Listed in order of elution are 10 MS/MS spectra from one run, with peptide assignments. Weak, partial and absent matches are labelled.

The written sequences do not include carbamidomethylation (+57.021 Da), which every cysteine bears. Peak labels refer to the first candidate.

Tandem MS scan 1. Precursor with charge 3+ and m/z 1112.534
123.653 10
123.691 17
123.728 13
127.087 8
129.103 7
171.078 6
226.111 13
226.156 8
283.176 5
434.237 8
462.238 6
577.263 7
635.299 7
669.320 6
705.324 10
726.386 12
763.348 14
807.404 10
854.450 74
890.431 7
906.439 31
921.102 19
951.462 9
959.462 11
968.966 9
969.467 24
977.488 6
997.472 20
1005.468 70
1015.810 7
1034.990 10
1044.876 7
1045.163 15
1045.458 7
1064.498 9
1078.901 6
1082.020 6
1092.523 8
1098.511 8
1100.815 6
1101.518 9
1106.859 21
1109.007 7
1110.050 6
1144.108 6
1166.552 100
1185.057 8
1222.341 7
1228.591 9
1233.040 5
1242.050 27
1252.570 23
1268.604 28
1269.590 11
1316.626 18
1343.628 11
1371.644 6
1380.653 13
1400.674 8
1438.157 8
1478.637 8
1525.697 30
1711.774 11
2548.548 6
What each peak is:
726.386	y7
854.450	y9 +GA
462.238	b5
577.263	b6 +D
705.324	b8 +GA
890.431	b10 +KG
1005.468	b11 +D
1343.628	b15
906.439	b20(2+)
1034.990	b23(2+) +P(+15.99)GS
951.462	y10-NH3
669.320	y14-NH3(2+)
959.462	y20-H2O(2+)
1371.644	y30-NH3(2+)
1233.040	b27-NH3(2+)
1106.859	precursor-NH3(3+)
283.176	int. GPK
Suggested sequence: GFSGLDGAKGDP(+15.99)GPAGPKGEP(+15.99)GSP(+15.99)GENGAP(+15.99)GQVGPR
Probability correct: 35%
Also possible: something else (confidence 65%)

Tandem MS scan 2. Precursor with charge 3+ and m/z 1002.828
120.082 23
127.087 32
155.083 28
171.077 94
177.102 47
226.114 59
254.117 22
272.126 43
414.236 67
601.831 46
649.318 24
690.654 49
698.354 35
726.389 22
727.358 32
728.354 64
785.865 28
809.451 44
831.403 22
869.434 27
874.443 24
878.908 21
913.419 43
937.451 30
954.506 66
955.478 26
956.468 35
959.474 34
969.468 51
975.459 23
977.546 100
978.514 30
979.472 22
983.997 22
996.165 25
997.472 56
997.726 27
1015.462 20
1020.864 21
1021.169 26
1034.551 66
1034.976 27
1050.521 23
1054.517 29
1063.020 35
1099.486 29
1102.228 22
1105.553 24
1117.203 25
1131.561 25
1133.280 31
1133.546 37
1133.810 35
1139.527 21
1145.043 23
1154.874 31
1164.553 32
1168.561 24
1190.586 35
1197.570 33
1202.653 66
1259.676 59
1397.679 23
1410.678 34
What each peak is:
414.236	y4
809.451	y9
977.546	y11 +PA
1034.551	y12 +G
1202.653	y14 +PA
601.831	y14(2+)
1259.676	y15 +G
954.506	y23(2+)
1015.462	b25(2+)
272.126	a3
Suggested sequence: GEP(+15.99)GDAGAKGDAGPPGPAGATGPAGPAGPIGAP(+15.99)GPK
Probability correct: 25%
Also possible: something else (confidence 75%)

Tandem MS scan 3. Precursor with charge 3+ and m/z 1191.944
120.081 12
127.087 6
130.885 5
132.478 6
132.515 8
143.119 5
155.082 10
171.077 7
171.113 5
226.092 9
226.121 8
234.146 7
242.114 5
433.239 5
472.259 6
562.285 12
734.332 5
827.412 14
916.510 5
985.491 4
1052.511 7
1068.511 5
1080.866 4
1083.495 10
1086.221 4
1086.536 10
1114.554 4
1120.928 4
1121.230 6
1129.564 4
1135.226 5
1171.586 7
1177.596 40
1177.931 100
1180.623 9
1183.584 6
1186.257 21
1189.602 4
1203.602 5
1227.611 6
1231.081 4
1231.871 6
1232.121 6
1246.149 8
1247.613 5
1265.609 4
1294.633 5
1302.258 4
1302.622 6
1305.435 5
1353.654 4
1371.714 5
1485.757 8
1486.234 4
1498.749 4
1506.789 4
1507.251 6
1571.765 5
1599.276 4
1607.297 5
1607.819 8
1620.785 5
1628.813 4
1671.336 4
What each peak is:
234.146	y2 +SK
433.239	y4 +AQ
562.285	y5 +E
734.332	y7 +GD
1083.495	y10 +SYV
1628.813	y30(2+)
1135.226	y31(3+) +F
171.113	b2 +AV
916.510	b17(2+)
1246.149	b23(2+)
1571.765	y29-NH3(2+)
143.119	a2
1186.257	precursor-NH3(3+)
120.081	imm. F
Suggested sequence: AVFPSIVGRPRHQGVMVGMGQK(+43.01)DSYVGDEAQSK
Probability correct: 35%
Also possible: something else (confidence 65%)

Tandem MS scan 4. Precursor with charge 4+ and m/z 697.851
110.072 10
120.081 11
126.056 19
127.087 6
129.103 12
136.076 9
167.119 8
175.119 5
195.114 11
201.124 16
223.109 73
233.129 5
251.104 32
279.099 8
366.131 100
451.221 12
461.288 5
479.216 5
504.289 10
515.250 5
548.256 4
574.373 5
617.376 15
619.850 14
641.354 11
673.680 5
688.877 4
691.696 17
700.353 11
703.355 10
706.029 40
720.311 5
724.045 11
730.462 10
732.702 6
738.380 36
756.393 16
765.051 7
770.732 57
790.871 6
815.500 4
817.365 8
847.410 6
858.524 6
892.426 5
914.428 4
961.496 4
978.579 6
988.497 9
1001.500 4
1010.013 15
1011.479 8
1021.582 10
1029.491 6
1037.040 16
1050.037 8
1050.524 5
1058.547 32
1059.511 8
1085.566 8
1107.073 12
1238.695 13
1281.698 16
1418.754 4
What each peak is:
175.119	y1 +R
504.289	y4 +SK(+43.01)A
617.376	y5 +I
730.462	y6 +I
858.524	y7 +Q
1021.582	y8 +Y
1281.698	y10 +PY
641.354	y10(2+)
1418.754	y11 +H
961.496	y15(2+)
1010.013	y16(2+) +P
673.680	y16(3+)
1058.547	y17(2+) +P
706.029	y17(3+)
1107.073	y18(2+) +P
738.380	y18(3+)
770.732	y19(3+) +P
251.104	b2 +SY
366.131	b3 +D
479.216	b4 +I
1001.500	y16-NH3(2+)
1050.037	y17-NH3(2+)
223.109	a2
451.221	a4
167.119	int. PP-CO
195.114	int. PP
201.124	int. IS
279.099	int. YD
110.072	imm. H
136.076	imm. Y
Suggested sequence: SYDIPPPPMDEKHPYYQIISK(+43.01)AR
Probability correct: 70%
Also possible: something else (confidence 30%)

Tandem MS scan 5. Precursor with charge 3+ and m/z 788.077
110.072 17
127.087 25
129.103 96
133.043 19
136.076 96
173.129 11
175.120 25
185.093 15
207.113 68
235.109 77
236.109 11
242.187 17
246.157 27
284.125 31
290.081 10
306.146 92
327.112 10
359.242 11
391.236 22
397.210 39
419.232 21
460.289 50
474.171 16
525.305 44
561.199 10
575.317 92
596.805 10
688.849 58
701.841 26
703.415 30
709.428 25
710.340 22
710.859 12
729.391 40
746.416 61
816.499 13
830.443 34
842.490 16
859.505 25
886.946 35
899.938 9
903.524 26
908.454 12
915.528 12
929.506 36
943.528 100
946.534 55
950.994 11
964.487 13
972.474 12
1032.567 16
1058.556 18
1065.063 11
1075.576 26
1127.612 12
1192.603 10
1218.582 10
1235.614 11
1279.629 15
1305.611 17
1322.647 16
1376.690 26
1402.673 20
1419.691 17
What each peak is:
175.120	y1 +R
246.157	y2 +A
359.242	y3 +I
460.289	y4 +T
575.317	y5 +D
746.416	y6 +K(+43.01)
859.505	y7 +L
946.534	y8 +S
1075.576	y9 +E
1235.614	y10 +C
1322.647	y11 +S
1419.691	y12 +P
908.454	y16(2+)
235.109	b2 +YA
306.146	b3 +A
419.232	b4 +L
830.443	b8
943.528	b9 +L
1127.612	b11 +PS
729.391	y6-NH3
929.506	y8-NH3
1058.556	y9-NH3
1218.582	y10-NH3
1305.611	y11-NH3
1402.673	y12-NH3
701.841	y12-NH3(2+)
899.938	y16-NH3(2+)
207.113	a2
391.236	a4
915.528	a9
185.093	int. PS
242.187	int. LK
284.125	int. PGE
290.081	int. CE
397.210	int. PGEL
561.199	int. PSCES
133.043	imm. C(cam)
136.076	imm. Y
236.109	b2+i
Suggested sequence: YAALKPGELPSCESLK(+43.01)DTIAR
Probability correct: 90%
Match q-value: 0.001

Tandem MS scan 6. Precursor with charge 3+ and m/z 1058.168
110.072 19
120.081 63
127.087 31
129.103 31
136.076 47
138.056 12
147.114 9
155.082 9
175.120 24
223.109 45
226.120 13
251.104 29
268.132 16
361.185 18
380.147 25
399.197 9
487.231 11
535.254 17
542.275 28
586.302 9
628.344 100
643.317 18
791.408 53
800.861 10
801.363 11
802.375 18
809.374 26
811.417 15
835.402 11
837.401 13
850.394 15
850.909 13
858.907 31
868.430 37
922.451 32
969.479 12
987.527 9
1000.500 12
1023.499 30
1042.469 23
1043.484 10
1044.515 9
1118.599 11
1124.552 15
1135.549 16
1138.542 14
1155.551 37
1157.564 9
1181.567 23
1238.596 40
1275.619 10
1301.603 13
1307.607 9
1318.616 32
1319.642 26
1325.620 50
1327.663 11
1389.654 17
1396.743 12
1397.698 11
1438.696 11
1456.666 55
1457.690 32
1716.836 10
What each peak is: none
Suggested sequence: no confident match

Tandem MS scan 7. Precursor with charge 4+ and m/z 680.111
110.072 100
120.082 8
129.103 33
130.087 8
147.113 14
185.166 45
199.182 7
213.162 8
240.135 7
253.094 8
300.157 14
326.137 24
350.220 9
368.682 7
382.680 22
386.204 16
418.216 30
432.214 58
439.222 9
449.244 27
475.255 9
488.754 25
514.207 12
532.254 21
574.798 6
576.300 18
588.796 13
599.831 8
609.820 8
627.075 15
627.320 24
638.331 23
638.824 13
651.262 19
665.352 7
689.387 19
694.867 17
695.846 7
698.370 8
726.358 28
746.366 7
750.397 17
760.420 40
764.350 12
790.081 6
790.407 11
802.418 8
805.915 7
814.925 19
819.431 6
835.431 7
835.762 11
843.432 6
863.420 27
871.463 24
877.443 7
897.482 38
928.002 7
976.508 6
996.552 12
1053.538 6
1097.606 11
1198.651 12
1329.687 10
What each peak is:
147.113	y1 +K
475.255	y4 +AT(+27.99)Q
576.300	y5 +T
689.387	y6 +I
760.420	y7 +A
897.482	y8 +H
449.244	y8(2+)
996.552	y9 +V
1097.606	y10 +T
1198.651	y11 +T
599.831	y11(2+)
1329.687	y12 +M
665.352	y12(2+)
750.397	y14(2+) +GL
814.925	y15(2+) +E
871.463	y16(2+) +I
928.002	y17(2+) +I
790.081	y21(3+)
835.762	y22(3+) +H
627.075	y22(4+)
213.162	b2 +VI
350.220	b3 +H
726.358	b6 +DNF
863.420	b7 +H
432.214	b7(2+)
976.508	b8 +I
488.754	b8(2+)
609.820	b10(2+) +IE
638.331	b11(2+) +G
694.867	b12(2+) +L
129.103	y1-H2O
130.087	y1-NH3
386.204	y3-H2O
805.915	y15-H2O(2+)
185.166	a2
698.370	a6
835.431	a7
253.094	int. HD
300.157	int. IEG
514.207	int. HDNF
110.072	imm. H
120.082	imm. F
Suggested sequence: VIHDNFHIIEGLMTTVHAITAT(+27.99)QK
Probability correct: 80%
Also possible: something else (confidence 20%)

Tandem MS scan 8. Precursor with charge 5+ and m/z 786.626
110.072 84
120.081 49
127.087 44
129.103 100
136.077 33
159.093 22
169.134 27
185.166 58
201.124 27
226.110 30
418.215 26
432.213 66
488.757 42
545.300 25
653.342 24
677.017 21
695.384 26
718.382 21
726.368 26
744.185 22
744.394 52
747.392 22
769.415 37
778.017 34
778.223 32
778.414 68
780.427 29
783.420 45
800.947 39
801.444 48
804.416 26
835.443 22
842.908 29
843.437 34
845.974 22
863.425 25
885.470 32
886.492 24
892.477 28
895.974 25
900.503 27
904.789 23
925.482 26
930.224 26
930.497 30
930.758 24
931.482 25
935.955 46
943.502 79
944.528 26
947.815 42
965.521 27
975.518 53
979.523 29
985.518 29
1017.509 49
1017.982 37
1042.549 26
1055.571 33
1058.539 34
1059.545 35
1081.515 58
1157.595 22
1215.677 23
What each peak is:
886.492	y7
943.502	y8 +G
1058.539	y9 +D
1157.595	y10 +V
885.470	y24(3+)
744.185	y33(5+)
726.368	b6
863.425	b7 +H
432.213	b7(2+)
488.757	b8(2+) +I
545.300	b9(2+) +I
653.342	b17(3+)
677.017	b18(3+) +A
925.482	y8-H2O
835.443	y15-NH3(2+)
185.166	a2
110.072	imm. H
120.081	imm. F
159.093	imm. W
1059.545	y9+i
Suggested sequence: VIHDNFHIIEGLMTTVHAITATQKTVDGPSGK(+43.01)LWR
Probability correct: 35%
Also possible: something else (confidence 65%)

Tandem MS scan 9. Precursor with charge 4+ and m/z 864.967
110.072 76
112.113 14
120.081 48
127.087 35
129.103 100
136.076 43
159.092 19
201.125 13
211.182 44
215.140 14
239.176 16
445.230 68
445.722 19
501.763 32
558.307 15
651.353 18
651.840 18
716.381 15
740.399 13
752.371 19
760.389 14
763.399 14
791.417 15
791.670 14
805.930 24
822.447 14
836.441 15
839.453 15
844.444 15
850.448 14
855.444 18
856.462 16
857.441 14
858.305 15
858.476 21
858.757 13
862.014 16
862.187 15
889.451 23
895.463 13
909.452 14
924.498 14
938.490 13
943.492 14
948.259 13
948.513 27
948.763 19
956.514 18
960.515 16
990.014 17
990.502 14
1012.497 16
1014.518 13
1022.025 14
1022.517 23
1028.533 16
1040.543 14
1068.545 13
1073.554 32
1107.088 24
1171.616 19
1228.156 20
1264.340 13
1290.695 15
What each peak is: none
Suggested sequence: no reliable match

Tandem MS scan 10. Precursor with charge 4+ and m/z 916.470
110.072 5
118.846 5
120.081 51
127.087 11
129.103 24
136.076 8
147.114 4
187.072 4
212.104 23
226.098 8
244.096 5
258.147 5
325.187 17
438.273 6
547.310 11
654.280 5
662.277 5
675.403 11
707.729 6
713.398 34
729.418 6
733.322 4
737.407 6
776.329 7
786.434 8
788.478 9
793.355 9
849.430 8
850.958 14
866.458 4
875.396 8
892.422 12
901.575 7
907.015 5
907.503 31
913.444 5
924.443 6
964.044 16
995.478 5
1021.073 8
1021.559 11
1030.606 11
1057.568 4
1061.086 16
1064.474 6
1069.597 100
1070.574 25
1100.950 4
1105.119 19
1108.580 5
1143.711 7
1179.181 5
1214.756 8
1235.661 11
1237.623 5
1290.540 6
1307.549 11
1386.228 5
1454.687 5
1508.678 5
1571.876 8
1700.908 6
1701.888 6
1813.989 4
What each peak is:
147.114	y1 +K
547.310	y5
675.403	y6 +K
788.478	y7 +L
901.575	y8 +L
1030.606	y9 +E
1143.711	y10 +L
1214.756	y11 +A
729.418	y13(2+) +NE
1571.876	y14 +N
786.434	y14(2+)
1700.908	y15 +E
850.958	y15(2+)
1813.989	y16 +L
907.503	y16(2+)
964.044	y17(2+) +I
1021.073	y18(2+) +N
1069.597	y19(2+) +P
713.398	y19(3+)
1105.119	y20(2+) +A
1235.661	y23(2+) +GGF
1386.228	y26(2+) +GDE
793.355	b7
892.422	b8 +V
1064.474	b10 +GD
1307.549	b13 +EGG
654.280	b13(2+)
129.103	y1-H2O
258.147	y2-H2O
1061.086	y19-NH3(2+)
662.277	b6-NH3
776.329	b7-NH3
875.396	b8-NH3
1290.540	b13-NH3
187.072	int. DA
212.104	int. PN
244.096	int. EN
325.187	int. PNI
438.273	int. PNIL
120.081	imm. F
136.076	imm. Y
Suggested sequence: (+43.01)-YGKDATNVGDEGGFAPNILENNEALELLKSAIEK
Probability correct: 55%
Also possible: YGK(+43.01)DATNVGDEGGFAPNILENNEALELLKSAIEK (confidence 30%); something else (confidence 15%)
The doubt is over which residue is modified.

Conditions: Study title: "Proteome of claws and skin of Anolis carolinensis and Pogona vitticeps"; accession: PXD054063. The study covers Anolis carolinensis and Pogona vitticeps. The sample: material: back skin. Cleavage enzyme: trypsin. The spectra come from Orbitrap Exploris 480, and fragmentation was by HCD.